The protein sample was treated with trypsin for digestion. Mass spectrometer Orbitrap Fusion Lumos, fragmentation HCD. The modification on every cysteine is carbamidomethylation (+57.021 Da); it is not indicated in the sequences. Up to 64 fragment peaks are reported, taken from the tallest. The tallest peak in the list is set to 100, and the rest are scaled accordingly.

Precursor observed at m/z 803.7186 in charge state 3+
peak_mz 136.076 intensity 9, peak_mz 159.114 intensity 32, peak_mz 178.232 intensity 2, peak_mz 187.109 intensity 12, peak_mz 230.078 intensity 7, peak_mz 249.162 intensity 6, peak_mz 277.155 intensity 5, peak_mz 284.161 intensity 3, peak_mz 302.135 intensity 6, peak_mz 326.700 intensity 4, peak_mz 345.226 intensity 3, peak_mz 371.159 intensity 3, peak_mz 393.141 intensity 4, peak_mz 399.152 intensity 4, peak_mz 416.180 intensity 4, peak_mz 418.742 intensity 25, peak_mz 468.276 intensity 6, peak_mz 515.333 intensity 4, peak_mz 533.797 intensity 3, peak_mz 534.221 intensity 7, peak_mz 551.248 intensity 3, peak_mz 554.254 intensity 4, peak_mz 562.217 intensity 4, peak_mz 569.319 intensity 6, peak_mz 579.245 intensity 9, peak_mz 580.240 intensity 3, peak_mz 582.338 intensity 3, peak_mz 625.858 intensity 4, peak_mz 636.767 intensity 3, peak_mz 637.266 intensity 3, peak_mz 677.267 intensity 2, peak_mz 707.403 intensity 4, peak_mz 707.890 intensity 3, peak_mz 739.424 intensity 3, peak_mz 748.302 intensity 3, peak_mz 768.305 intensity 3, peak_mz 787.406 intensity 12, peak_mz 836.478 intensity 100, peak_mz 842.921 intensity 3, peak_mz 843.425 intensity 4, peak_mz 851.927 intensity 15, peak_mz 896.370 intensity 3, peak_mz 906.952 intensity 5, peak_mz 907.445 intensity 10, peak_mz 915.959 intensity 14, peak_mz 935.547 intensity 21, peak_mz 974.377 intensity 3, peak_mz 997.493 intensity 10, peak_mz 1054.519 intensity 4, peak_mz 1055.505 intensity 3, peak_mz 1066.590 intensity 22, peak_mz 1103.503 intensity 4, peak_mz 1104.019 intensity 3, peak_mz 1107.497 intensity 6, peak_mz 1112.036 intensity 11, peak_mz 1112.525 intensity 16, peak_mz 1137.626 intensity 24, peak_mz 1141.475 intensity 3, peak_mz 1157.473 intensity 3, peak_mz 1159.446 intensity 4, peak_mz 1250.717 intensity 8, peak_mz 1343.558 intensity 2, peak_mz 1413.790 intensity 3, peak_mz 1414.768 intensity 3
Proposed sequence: SVDNYQECYLAMVPSHAVVAR, probability 0.99
Mods: only the fixed ones
Matched intensity: 84%
Backbone bonds with an ion: 16 of 20
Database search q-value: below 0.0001
Precursor neutral mass: 2408.134 Da
Order not shown by the fragments: S1-V2, A17-V18, V19-R21
Matched peaks:
peak_mz 136.076 intensity 9 ion immonium Y, peak_mz 159.114 intensity 32 ion a2, peak_mz 178.232 intensity 2 ion n/a, peak_mz 187.109 intensity 12 ion b2, peak_mz 230.078 intensity 7 ion internal-DN, peak_mz 249.162 intensity 6 ion internal-YL-CO, peak_mz 277.155 intensity 5 ion internal-YL, peak_mz 284.161 intensity 3 ion internal-VPS, peak_mz 302.135 intensity 6 ion b3, peak_mz 326.700 intensity 4 ion y6++, peak_mz 345.226 intensity 3 ion y3, peak_mz 371.159 intensity 3 ion n/a, peak_mz 393.141 intensity 4 ion internal-DNY, peak_mz 399.152 intensity 4 ion b4-NH3, peak_mz 416.180 intensity 4 ion b4, peak_mz 418.742 intensity 25 ion y8++, peak_mz 468.276 intensity 6 ion y9++, peak_mz 515.333 intensity 4 ion y5, peak_mz 533.797 intensity 3 ion y10++, peak_mz 534.221 intensity 7 ion n/a, peak_mz 551.248 intensity 3 ion a5, peak_mz 554.254 intensity 4 ion n/a, peak_mz 562.217 intensity 4 ion b5-NH3, peak_mz 569.319 intensity 6 ion y11++, peak_mz 579.245 intensity 9 ion b5, peak_mz 580.240 intensity 3 ion n/a, peak_mz 582.338 intensity 3 ion n/a, peak_mz 625.858 intensity 4 ion y12++, peak_mz 636.767 intensity 3 ion n/a, peak_mz 637.266 intensity 3 ion n/a, peak_mz 677.267 intensity 2 ion n/a, peak_mz 707.403 intensity 4 ion n/a, peak_mz 707.890 intensity 3 ion n/a, peak_mz 739.424 intensity 3 ion y7, peak_mz 748.302 intensity 3 ion n/a, peak_mz 768.305 intensity 3 ion n/a, peak_mz 787.406 intensity 12 ion y14++, peak_mz 836.478 intensity 100 ion y8, peak_mz 842.921 intensity 3 ion y15-H2O++, peak_mz 843.425 intensity 4 ion y15-NH3++, peak_mz 851.927 intensity 15 ion y15++, peak_mz 896.370 intensity 3 ion n/a, peak_mz 906.952 intensity 5 ion y16-H2O++, peak_mz 907.445 intensity 10 ion y16-NH3++, peak_mz 915.959 intensity 14 ion y16++, peak_mz 935.547 intensity 21 ion y9, peak_mz 974.377 intensity 3 ion n/a, peak_mz 997.493 intensity 10 ion y17++, peak_mz 1054.519 intensity 4 ion y18++, peak_mz 1055.505 intensity 3 ion n/a, peak_mz 1066.590 intensity 22 ion y10, peak_mz 1103.503 intensity 4 ion y19-NH3++, peak_mz 1104.019 intensity 3 ion n/a, peak_mz 1107.497 intensity 6 ion n/a, peak_mz 1112.036 intensity 11 ion y19++, peak_mz 1112.525 intensity 16 ion n/a, peak_mz 1137.626 intensity 24 ion y11, peak_mz 1141.475 intensity 3 ion n/a, peak_mz 1157.473 intensity 3 ion n/a, peak_mz 1159.446 intensity 4 ion b9, peak_mz 1250.717 intensity 8 ion y12, peak_mz 1343.558 intensity 2 ion b11, peak_mz 1413.790 intensity 3 ion y13, peak_mz 1414.768 intensity 3 ion n/a